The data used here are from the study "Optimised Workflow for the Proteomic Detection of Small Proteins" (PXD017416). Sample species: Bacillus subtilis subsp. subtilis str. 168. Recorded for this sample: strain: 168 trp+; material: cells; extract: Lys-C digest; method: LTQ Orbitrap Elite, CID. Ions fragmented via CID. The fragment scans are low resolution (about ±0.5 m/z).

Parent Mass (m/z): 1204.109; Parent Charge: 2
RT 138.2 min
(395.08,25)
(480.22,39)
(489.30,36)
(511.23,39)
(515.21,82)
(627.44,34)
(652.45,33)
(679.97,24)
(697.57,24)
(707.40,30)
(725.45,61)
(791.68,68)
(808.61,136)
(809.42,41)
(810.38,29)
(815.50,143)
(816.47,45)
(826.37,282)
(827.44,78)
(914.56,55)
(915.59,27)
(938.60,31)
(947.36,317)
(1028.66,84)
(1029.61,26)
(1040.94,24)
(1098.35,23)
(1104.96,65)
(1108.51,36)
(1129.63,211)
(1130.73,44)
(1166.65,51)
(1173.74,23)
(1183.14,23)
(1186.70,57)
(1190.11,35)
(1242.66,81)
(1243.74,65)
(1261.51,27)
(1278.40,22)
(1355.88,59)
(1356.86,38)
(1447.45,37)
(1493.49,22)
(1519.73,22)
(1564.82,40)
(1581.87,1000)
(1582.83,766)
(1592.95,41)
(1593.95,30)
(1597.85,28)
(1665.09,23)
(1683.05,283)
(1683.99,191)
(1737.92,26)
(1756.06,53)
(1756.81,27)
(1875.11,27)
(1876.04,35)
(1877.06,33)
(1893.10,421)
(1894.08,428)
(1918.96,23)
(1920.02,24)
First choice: AQEGEPLTPELLTNVYYDLNK (0.99)
Mods: none; Calculated mass: 2406.1955 Da; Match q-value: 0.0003; Protein: Oligopeptidase PepF (pepF, O31605); Protein positions: 540-560; Taxon: Bacillus subtilis
Ions assigned:
489.30  y(4)
515.21  b(5)
652.45  y(5)
697.57  a(7)
707.40  b(7)-H2O
725.45  b(7)
791.68  y(13)++
808.61  b(8)-H2O
815.50  y(6)
816.47  y(6) isotope
826.37  b(8)
827.44  b(8) isotope
914.56  y(7)
915.59  y(7) isotope
947.36  y(16)++
1028.66  y(8)
1029.61  y(8) isotope
1129.63  y(9)
1130.73  y(9) isotope
1242.66  y(10)
1243.74  y(10) isotope
1355.88  y(11)
1356.86  y(11) isotope
1581.87  y(13)
1582.83  y(13) isotope
1592.95  b(15)
1593.95  b(15) isotope
1665.09  y(14)-H2O
1683.05  y(14)
1683.99  y(14) isotope
1737.92  b(16)-H2O
1756.06  b(16)
1875.11  y(16)-H2O
1876.04  y(16)-NH3
1877.06  y(16)-NH3 isotope
1893.10  y(16)
1894.08  y(16) isotope
1918.96  b(17)
1920.02  b(17) isotope